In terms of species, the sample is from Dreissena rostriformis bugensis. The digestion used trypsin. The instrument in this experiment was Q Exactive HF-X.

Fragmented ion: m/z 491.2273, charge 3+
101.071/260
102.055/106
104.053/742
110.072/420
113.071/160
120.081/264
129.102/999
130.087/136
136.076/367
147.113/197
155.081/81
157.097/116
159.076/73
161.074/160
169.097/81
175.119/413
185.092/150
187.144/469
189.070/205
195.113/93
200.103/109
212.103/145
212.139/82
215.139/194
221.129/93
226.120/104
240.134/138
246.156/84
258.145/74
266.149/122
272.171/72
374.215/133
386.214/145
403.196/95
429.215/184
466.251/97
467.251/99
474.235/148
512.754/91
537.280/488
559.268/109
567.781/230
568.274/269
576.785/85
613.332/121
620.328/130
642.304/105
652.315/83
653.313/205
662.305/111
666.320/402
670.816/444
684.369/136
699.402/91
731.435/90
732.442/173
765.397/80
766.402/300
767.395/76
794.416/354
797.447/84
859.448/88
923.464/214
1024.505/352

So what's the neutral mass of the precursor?
It comes to 1470.660 Da, via (m/z − 1.00728) × 3.

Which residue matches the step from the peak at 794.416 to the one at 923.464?
Gap 129.048: glutamate (E), residue mass 129.043.

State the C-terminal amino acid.
Arginine, symbol R.

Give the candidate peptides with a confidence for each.
MGMQTEKEYQAR (prob. 99%)

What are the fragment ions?
y1 at 175.119, y2 at 246.156, y3 at 374.215, y4 at 537.280, y5 at 666.320, y6 at 794.416, y7 at 923.464, y8 at 1024.505, y8^2 at 512.754, y9^2 at 576.785, y10^2 at 642.304, y11^2 at 670.816, b2 at 189.070, y9-H2O^2 at 567.781, y9-NH3^2 at 568.274, y11-NH3^2 at 662.305, a2 at 161.074, int QA at 200.103, int EK-H2O at 240.134, int EK at 258.145, immonium Q at 101.071, immonium E at 102.055, immonium M at 104.053, immonium Y at 136.076

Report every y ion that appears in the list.
y1, y2, y3, y4, y5, y6, y7, y8, y9, y10 and y11.

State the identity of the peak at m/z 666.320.
The peak at m/z 666.320 is y5: the last 5 residues (EYQAR), charge 1+.